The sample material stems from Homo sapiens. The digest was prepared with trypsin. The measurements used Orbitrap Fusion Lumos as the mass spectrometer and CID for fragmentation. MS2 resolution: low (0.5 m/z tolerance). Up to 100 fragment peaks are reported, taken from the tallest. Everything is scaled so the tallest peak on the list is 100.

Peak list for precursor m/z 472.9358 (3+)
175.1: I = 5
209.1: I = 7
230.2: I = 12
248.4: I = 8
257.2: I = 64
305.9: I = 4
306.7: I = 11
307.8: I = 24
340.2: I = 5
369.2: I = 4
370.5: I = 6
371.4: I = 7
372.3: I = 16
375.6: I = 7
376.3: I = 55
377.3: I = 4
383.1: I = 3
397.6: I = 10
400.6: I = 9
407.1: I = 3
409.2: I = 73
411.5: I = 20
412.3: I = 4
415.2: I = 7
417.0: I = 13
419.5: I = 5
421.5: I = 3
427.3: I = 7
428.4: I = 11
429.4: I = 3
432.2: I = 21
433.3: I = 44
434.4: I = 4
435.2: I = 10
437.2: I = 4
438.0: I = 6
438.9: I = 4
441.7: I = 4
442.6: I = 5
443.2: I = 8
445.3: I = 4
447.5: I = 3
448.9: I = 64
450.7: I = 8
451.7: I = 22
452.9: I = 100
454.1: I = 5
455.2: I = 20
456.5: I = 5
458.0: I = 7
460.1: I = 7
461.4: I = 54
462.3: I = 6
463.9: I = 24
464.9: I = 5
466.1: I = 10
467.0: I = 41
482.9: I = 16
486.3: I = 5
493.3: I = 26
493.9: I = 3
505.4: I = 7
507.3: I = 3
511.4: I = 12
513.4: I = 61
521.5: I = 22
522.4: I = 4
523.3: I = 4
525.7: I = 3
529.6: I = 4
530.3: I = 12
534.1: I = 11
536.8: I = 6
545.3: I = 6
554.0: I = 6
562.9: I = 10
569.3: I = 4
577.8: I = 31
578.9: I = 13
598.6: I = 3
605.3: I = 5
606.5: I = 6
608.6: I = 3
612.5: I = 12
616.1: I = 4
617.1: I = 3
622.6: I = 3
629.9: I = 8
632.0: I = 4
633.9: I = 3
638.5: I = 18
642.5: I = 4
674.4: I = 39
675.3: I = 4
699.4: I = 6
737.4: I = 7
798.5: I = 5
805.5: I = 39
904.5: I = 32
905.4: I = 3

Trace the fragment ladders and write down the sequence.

Precursor m/z 472.9358 at 3+ works out to 1415.786 Da neutral mass.

Reading from the C-terminal end, the y series starts at water plus a proton (19.018):
y1 376.3: +357.3 = K(+229.16)
y2 513.4: +137.1 = H
y3 612.5: +99.1 = V
What remains between the final y ion and the whole peptide (MH+)? 804.3 = an open gap

Reading from the N-terminal end, the b series starts at a proton (1.007):
b2 432.2: +431.2 = possibly A + M, or D + S, or T + T, after taking off the terminal +229.16 (order not shown)
b3 545.3: +113.1 = L/I
b4 674.4: +129.1 = E
b5 805.5: +131.1 = M
b6 904.5: +99.0 = V
Last b ion to whole peptide (MH+, less water): 494.3 = possibly H + K(+229.16) (order not shown)

Sequence with mass gaps: {431.2}LEMVHK[TMT6plex]. I and L are not distinguished.

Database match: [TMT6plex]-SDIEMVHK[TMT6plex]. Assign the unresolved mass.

The gap of 431.2 is [TMT6plex]-SD, calculated 431.222.
Calculated mass 1415.785 Da; observed 1415.786 Da.

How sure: very strong
Marked peaks:
y2^2+: 257.2
y4^2+: 372.3
y1: 376.3
y1 13C: 377.3
b2: 432.2
b6^2+: 452.9
parent-18^3+: 467.0
y6^2+: 493.3
y2: 513.4
b7^2+: 521.5
b3: 545.3
y3: 612.5
b4: 674.4
b4 13C: 675.3
b5: 805.5
b6: 904.5
b6 13C: 905.4